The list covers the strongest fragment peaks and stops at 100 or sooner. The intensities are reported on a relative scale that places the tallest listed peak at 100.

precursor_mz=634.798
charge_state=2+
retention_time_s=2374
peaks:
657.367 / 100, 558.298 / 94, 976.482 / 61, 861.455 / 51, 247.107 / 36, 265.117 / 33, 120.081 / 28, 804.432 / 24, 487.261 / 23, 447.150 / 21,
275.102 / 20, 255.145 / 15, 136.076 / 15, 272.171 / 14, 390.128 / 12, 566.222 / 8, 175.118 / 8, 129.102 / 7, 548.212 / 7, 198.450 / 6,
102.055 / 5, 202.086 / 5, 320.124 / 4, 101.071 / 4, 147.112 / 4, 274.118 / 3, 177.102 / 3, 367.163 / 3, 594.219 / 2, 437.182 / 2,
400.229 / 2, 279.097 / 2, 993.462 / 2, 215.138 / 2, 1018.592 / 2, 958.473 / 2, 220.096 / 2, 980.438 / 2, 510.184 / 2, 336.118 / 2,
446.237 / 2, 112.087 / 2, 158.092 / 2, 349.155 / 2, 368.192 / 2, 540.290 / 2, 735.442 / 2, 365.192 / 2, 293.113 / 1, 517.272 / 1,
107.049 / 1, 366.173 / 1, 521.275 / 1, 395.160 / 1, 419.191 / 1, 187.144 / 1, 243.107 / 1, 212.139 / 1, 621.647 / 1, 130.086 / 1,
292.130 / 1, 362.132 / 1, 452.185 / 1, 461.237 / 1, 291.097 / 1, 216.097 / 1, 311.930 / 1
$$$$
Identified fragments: 175.118 -> y_1 +R, 272.171 -> y_2 +P, 400.229 -> y_3 +Q, 487.261 -> y_4 +S, 558.298 -> y_5 +A, 657.367 -> y_6 +V, 804.432 -> y_7 +F, 861.455 -> y_8 +G, 976.482 -> y_9 +D, 293.113 -> b_2 +EY, 158.092 -> y_1-NH3, 255.145 -> y_2-NH3, 540.290 -> y_5-H2O, 958.473 -> y_9-H2O, 275.102 -> b_2-H2O, 390.128 -> b_3-H2O, 447.150 -> b_4-H2O, 594.219 -> b_5-H2O, 102.055 -> a_1, 265.117 -> a_2, 216.097 -> internal-SQ, 279.097 -> internal-YD, 320.124 -> internal-DGF, 336.118 -> internal-YDG, 419.191 -> internal-DGFV, 101.071 -> imm Q, 112.087 -> imm R-NH3, 120.081 -> imm F, 136.076 -> imm Y
Hits:
1. EYDGFVASQPR - 99%
Chemical formula: C56H81N15O19
Monoisotopic mass: 1267.5833 Da
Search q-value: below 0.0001
Neutral mass: 1267.581 Da
Order not shown by the fragments: E1-Y2

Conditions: organism=Schistosoma mansoni. Reanalysis of shotgun proteomics data from dissected esophageal fragments of adult Schistosoma mansoni worms, aimed at characterising esophageal gland proteins (such as MEG proteins) as potential vaccine antigens. The original design compared esophageal fragments with the posterior male body as a reference proteome. Experimental condition: material: esophageal fragment of adult worm; time: adult, 45 days after mouse infection. The protein sample was treated with trypsin for digestion. What were the spectra measured on? Q Exactive HF.